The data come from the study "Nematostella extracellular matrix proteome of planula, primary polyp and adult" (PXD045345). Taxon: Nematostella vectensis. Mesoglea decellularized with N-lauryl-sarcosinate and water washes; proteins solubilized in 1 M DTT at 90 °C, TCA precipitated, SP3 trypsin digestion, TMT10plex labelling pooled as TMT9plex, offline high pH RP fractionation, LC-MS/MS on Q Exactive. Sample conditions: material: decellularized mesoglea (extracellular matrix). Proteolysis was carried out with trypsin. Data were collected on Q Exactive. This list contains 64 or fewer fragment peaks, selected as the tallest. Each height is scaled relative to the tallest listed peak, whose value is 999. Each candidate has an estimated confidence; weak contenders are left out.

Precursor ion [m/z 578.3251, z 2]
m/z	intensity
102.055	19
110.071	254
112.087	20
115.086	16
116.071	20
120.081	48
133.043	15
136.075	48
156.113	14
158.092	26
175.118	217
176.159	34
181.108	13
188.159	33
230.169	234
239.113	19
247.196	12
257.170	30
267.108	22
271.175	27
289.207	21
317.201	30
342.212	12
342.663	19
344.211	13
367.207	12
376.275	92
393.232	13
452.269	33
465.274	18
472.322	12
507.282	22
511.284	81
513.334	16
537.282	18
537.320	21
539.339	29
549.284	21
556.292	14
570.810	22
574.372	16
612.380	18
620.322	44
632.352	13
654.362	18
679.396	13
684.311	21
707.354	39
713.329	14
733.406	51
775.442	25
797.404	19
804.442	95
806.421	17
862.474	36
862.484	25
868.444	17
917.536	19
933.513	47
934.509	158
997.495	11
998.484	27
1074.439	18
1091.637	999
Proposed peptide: [+229.1629]-SYGM[+15.9949]LAIR, probability 0.90
Modifications: a TMT 6/10/11-plex tag on the N-terminus and oxidation on M4
Elemental formula: C48[13C]4H87N12[15N]O14S
Mass error: +3.1 ppm
Explained intensity: 28%
Backbone bonds with an ion: 6 of 7
From protein: 2-oxoisovalerate dehydrogenase subunit alpha (NEMVEDRAFT_v1g183894, A7RZV6)
Taxon: Nematostella vectensis
Measured neutral mass: 1154.636 Da
Residues whose order the peaks leave open: Y2-G3
Interpreted peaks: immonium R-NH3 (112.09), immonium Y (136.08), y1-NH3 (158.09), y1 (175.12), cleaved tag (230.17), y2-NH3 (271.18), a1 (289.21), b1 (317.20), y3-NH3 (342.21), a2 (452.27), y4 (472.32), b3 (537.28), y6-CH4SO (612.38), b4-CH4SO (620.32), b5-CH4SO (733.41), y7-CH4SO (775.44), b5 (797.40), b6-CH4SO (804.44), b6 (868.44)